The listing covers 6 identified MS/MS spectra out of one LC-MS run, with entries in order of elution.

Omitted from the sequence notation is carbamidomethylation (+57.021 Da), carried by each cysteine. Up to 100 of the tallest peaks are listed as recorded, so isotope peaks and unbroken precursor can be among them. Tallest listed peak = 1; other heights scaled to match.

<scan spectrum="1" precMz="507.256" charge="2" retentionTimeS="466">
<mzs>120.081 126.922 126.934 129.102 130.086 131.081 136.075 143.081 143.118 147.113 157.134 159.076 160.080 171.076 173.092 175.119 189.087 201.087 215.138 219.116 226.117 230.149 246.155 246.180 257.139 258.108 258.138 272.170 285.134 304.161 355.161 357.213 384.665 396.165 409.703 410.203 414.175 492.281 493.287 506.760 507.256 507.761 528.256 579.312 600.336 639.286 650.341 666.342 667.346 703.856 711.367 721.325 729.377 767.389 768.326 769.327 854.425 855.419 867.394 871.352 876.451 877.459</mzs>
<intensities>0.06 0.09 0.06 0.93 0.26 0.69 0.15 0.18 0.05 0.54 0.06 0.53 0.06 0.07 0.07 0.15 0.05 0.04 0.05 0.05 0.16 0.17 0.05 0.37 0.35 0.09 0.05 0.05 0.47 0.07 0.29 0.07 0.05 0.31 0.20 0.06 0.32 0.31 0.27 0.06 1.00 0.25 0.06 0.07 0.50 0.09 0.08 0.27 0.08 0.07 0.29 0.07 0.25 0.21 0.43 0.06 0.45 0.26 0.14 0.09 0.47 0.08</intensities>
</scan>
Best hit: HFEPQEVK
Est. probability: 99%
Chemical formula: C46H68N12O14; Explained intensity: 59%
What each peak is: 507.256 is parent++, 129.102 is y1-H2O+, 147.113 is y1+, 600.336 is y5+, 876.451 is y7+, 285.134 is b2+, 768.326 is b6+, 246.180 is y2+, 257.139 is a2+, 414.175 is b3+, 396.165 is b3-H2O+, 711.367 is y6-H2O+, 355.161 is int EPQ, 130.086 is y1-NH3+, 507.761 is parent++ M+1, 729.377 is y6+, 226.117 is int PQ, 867.394 is b7+, 258.108 is int QE, 639.286 is b5+, 877.459 is y7+ M+1, 357.213 is y3-H2O+, 769.327 is b6+ M+1, 120.081 is imm(F), 384.665 is b6++

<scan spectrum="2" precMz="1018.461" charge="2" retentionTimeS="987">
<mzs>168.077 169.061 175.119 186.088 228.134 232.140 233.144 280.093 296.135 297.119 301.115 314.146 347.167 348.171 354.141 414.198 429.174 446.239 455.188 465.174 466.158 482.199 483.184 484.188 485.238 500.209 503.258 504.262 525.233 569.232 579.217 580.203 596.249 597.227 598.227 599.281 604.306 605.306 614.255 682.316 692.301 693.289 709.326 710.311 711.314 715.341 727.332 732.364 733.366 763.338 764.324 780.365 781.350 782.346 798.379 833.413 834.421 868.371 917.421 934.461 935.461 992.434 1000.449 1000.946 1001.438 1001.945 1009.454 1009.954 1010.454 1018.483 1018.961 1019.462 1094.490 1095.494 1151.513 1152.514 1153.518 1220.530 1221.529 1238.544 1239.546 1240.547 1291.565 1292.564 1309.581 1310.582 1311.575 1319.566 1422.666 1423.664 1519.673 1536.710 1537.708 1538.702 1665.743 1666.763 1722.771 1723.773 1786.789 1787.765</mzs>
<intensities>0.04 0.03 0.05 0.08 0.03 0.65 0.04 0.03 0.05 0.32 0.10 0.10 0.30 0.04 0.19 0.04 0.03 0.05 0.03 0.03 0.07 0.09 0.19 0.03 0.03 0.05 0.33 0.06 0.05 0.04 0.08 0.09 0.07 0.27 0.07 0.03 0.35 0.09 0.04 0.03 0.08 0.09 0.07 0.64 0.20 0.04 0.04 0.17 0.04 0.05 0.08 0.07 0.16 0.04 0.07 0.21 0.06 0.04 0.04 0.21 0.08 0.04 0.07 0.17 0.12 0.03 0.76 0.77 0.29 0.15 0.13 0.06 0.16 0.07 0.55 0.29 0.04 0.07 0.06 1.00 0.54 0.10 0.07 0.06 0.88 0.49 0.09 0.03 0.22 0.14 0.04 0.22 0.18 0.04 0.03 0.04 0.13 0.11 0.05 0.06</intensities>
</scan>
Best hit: QGQGENLASGCTTQTGVDGR
Est. probability: 99%
Chemical formula: C78H130N28O34S; Explained intensity: 88%
What each peak is: 1238.544 is y12+, 1309.581 is y13+, 1009.954 is parent-H2O++ M+1, 1009.454 is parent-H2O++, 232.140 is y2+, 710.311 is b7-NH3+, 1151.513 is y11+, 1239.546 is y12+ M+1, 1310.582 is y13+ M+1, 604.306 is y6+, 503.258 is y5+, 297.119 is b3-NH3+, 347.167 is y3+, 1152.514 is y11+ M+1, 1010.454 is parent-H2O++ M+2, 597.227 is b6-NH3+, 1536.710 is y15+, 1422.666 is y14+, 833.413 is y8+, 934.461 is y9+, 711.314 is b7-NH3+ M+1, 483.184 is b5-NH3+, 354.141 is b4-NH3+, 1537.708 is y15+ M+1, 732.364 is y7+, 1094.490 is y10+, 781.350 is b8-NH3+, 1423.664 is y14+ M+1, 1722.771 is y17+, 1723.773 is y17+ M+1, 314.146 is b3+, 1240.547 is y12+ M+2, 301.115 is int GEN, 482.199 is b5-H2O+, 1311.575 is y13+ M+2, 605.306 is y6+ M+1, 935.461 is y9+ M+1, 186.088 is b2+, 596.249 is b6-H2O+, 798.379 is b8+, 598.227 is b6-NH3+ M+1, 1095.494 is y10+ M+1, 1220.530 is y12-H2O+, 709.326 is b7-H2O+, 780.365 is b8-H2O+, 1291.565 is y13-H2O+, 834.421 is y8+ M+1, 1221.529 is y12-H2O+ M+1, 504.262 is y5+ M+1, 1292.564 is y13-H2O+ M+1, 1787.765 is b18-NH3+, 500.209 is b5+, 175.119 is y1+, 446.239 is y4+, 296.135 is b3-H2O+, 733.366 is y7+ M+1, 727.332 is b7+, 1538.702 is y15+ M+2, 233.144 is y2+ M+1, 168.077 is b2-H2O+, 1153.518 is y11+ M+2, 614.255 is b6+, 348.171 is y3+ M+1, 414.198 is int GENL, 715.341 is y7-NH3+, 1519.673 is y15-NH3+, 228.134 is int NL, 1665.743 is y16+, 429.174 is int QGEN, 484.188 is b5-NH3+ M+1, 169.061 is b2-NH3+

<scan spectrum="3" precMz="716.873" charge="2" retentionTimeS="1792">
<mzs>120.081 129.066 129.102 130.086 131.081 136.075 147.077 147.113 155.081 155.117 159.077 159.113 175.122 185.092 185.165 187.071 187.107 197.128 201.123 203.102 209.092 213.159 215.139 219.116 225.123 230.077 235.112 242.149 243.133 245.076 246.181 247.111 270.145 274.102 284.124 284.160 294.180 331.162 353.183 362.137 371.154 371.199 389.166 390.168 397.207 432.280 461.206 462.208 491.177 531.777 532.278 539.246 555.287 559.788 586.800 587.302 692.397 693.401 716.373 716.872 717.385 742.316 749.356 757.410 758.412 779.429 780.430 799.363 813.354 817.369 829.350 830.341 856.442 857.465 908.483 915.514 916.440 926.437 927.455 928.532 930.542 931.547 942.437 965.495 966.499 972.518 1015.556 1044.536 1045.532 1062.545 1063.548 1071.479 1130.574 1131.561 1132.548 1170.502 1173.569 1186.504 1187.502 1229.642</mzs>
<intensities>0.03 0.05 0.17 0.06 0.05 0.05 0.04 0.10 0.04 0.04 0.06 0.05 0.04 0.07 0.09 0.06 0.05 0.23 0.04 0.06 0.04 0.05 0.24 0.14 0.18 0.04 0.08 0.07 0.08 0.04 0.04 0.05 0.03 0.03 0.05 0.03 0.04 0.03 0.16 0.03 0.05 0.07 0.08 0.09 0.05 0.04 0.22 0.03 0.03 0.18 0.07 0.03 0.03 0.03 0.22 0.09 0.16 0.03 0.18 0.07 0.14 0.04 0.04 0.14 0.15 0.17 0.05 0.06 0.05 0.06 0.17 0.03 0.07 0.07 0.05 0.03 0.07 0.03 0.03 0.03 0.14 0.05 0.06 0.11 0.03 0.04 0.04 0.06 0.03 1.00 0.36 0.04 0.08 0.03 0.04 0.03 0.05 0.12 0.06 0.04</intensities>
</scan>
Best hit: EIQPGESPYSVVK
Est. probability: 99%
Chemical formula: C64H101N15O22; Explained intensity: 51%
What each peak is: 1062.545 is y10+, 1063.548 is y10+ M+1, 215.139 is a2+, 586.800 is y11-H2O++, 225.123 is b2-H2O+, 531.777 is y10++, 779.429 is y7+, 129.102 is y1-H2O+, 692.397 is y6+, 353.183 is b3-H2O+, 965.495 is y9+, 147.113 is y1+, 587.302 is y11-H2O++ M+1, 243.133 is b2+, 242.149 is int IQ, 532.278 is y10++ M+1, 185.092 is int SP, 716.872 is parent++, 187.071 is int GE, 1044.536 is y10-H2O+, 159.077 is int GE-CO, 130.086 is y1-NH3+, 284.124 is int PGE, 136.075 is imm(Y), 159.113 is int SV-CO, 1173.569 is y11-NH3+, 371.154 is int PGES, 780.430 is y7+ M+1, 187.107 is int SV, 246.181 is y2+, 155.081 is int PG, 432.280 is y4+, 274.102 is int GES, 693.401 is y6+ M+1, 1045.532 is y10-H2O+ M+1, 966.499 is y9+ M+1

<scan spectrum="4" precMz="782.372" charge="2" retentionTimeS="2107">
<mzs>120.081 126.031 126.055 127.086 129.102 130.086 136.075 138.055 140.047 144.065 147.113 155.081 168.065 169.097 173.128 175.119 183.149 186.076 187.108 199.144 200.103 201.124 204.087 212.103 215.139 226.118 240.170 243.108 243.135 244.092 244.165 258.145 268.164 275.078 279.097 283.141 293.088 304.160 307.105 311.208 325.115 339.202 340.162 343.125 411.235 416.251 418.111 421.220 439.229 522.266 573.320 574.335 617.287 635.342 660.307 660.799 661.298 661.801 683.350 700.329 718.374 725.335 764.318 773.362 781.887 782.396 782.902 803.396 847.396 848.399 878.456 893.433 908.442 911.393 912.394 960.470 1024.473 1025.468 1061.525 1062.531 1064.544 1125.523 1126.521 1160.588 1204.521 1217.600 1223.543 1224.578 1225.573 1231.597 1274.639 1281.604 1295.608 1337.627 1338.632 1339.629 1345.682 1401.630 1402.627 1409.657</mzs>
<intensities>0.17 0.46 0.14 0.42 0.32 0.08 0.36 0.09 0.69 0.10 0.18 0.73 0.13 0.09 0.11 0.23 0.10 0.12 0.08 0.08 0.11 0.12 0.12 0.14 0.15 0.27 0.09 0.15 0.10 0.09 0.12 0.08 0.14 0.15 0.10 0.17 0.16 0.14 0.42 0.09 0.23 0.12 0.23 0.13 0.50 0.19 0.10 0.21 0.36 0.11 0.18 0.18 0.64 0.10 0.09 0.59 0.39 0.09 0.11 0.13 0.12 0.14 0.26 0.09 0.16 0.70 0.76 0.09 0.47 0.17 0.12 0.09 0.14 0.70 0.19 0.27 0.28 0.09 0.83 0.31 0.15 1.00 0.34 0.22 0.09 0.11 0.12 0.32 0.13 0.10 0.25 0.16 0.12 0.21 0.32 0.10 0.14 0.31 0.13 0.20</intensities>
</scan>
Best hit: GPAGGVTIFM(ox)PSEER
Est. probability: 90%
Chemical formula: C67H106N18O23S; Explained intensity: 45%
What each peak is: 1125.523 is y9+, 1061.525 is y9-CH4SO+, 155.081 is b2+, 911.393 is y7+, 617.287 is y5+, 411.235 is a6+, 847.396 is y7-CH4SO+, 127.086 is a2+, 439.229 is b6+, 1126.521 is y9+ M+1, 1338.632 is y12+, 1062.531 is y9-CH4SO+ M+1, 1024.473 is y8+, 226.118 is b3+, 960.470 is y8-CH4SO+, 764.318 is y6+, 1274.639 is y12-CH4SO+, 175.119 is y1+, 340.162 is b5+, 1160.588 is y10-CH4SO+, 421.220 is b6-H2O+, 912.394 is y7+ M+1, 283.141 is b4+, 848.399 is y7-CH4SO+ M+1, 120.081 is imm(F), 1281.604 is y11+, 304.160 is y2+, 700.329 is y6-CH4SO+, 522.266 is b7-H2O+, 1339.629 is y12+ M+1, 1025.468 is y8+ M+1, 258.145 is int GVT

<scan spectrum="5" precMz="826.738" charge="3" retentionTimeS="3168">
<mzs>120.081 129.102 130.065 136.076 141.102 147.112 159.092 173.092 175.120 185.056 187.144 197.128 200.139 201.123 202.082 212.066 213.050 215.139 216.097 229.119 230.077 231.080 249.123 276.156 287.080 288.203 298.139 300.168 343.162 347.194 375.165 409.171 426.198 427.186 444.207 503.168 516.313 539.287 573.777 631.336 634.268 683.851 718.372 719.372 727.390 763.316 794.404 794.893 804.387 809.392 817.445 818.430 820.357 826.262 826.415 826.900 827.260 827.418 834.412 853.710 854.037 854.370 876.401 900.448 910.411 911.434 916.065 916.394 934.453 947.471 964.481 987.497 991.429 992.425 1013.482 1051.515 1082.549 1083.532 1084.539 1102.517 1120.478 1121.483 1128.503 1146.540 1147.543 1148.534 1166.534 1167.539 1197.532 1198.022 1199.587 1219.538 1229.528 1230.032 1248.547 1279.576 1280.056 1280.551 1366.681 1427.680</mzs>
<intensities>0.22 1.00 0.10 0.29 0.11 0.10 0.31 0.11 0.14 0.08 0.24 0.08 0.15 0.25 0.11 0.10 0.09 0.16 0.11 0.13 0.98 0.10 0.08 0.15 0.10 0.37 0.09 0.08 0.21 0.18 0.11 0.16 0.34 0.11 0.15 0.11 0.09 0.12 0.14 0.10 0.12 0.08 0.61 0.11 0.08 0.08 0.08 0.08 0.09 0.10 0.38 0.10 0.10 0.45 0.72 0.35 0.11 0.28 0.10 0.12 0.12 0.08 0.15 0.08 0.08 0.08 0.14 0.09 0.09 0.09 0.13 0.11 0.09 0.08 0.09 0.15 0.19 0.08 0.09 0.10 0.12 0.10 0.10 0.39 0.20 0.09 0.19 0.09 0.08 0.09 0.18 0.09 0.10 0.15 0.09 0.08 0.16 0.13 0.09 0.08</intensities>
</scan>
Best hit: VKEEIQQSAADLDSM(ox)VSDIDLR
Est. probability: 98%
Chemical formula: C102H172N28O41S; Explained intensity: 18%
What each peak is: 718.372 is y6+, 817.445 is y7+, 288.203 is y2+, 1166.534 is y10+, 1199.587 is b11+, 876.401 is y16++, 1051.515 is y9+, 175.120 is y1+, 964.481 is y8+, 719.372 is y6+ M+1, 631.336 is y5+, 1167.539 is y10+ M+1, 516.313 is y4+, 1427.680 is b13+, 300.168 is b5++, 727.390 is b6+

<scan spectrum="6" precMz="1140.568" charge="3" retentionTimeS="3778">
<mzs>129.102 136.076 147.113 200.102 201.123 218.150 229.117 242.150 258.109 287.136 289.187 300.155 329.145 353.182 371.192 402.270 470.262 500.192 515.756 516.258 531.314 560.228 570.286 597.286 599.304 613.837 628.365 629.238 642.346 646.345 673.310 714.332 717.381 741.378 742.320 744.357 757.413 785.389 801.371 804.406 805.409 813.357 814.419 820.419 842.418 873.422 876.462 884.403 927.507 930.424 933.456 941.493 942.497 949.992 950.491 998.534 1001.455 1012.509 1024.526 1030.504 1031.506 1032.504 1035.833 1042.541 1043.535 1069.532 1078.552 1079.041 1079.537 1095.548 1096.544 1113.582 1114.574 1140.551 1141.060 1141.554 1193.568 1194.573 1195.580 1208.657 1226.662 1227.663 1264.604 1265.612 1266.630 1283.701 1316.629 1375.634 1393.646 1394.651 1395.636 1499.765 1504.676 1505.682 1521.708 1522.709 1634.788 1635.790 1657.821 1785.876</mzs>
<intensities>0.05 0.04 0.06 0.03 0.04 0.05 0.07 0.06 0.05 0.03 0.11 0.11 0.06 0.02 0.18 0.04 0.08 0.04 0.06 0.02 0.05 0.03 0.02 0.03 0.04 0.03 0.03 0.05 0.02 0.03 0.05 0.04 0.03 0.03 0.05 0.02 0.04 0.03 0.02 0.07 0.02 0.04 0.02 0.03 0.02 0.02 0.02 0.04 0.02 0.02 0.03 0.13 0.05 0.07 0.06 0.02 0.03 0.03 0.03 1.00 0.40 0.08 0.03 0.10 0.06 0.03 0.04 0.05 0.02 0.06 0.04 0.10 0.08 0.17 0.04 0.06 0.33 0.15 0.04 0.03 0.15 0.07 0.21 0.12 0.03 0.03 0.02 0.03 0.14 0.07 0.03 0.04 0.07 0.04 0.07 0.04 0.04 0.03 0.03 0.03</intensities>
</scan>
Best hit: DLAAVEDKVTALGSESAQLQEAYPESADEIAAK
Est. probability: 99%
Chemical formula: C146H235N37O57; Explained intensity: 82%
What each peak is: 1030.504 is y10+, 1031.506 is y10+ M+1, 1193.568 is y11+, 1264.604 is y12+, 371.192 is b4+, 1194.573 is y11+ M+1, 1226.662 is b12+, 1393.646 is y13+, 941.493 is b9+, 1265.612 is y12+ M+1, 289.187 is y3+, 300.155 is b3+, 1113.582 is b11+, 1042.541 is b10+, 470.262 is b5+, 1032.504 is y10+ M+2, 804.406 is y8+, 1521.708 is y14+, 1227.663 is b12+ M+1, 949.992 is b19++, 1504.676 is y14-NH3+, 1394.651 is y13+ M+1, 229.117 is b2+, 242.150 is int QL, 950.491 is b19++ M+1, 329.145 is int QEA, 515.756 is y10++, 147.113 is y1+, 258.109 is int QE, 531.314 is y5+, 218.150 is y2+, 629.238 is int PESADE, 129.102 is y1-H2O+, 942.497 is b9+ M+1, 402.270 is y4+, 1634.788 is y15+, 1505.682 is y14-NH3+ M+1, 1078.552 is b21++, 1195.580 is y11+ M+2, 1499.765 is b15+, 714.332 is b7+, 201.123 is a2+, 136.076 is imm(Y), 599.304 is b6+, 1522.709 is y14+ M+1, 1635.790 is y15+ M+1, 646.345 is y6+, 1012.509 is y10-H2O+, 1283.701 is b13+, 1375.634 is y13-H2O+, 717.381 is y7+, 597.286 is y11++, 1208.657 is b12-H2O+, 1024.526 is b10-H2O+, 933.456 is y9+, 820.419 is b17-H2O++, 741.378 is b15-H2O++, 785.389 is b16-NH3++, 1785.876 is b18+, 200.102 is int AQ, 1069.532 is b21-H2O++, 613.837 is b12++, 1657.821 is b17+, 287.136 is int SAQ, 805.409 is y8+ M+1, 642.346 is b13++, 516.258 is y10++ M+1, 842.418 is b8+, 873.422 is y16-NH3++, 353.182 is b4-H2O+

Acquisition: Proteolytic enzyme: trypsin. Fragmentation used: HCD.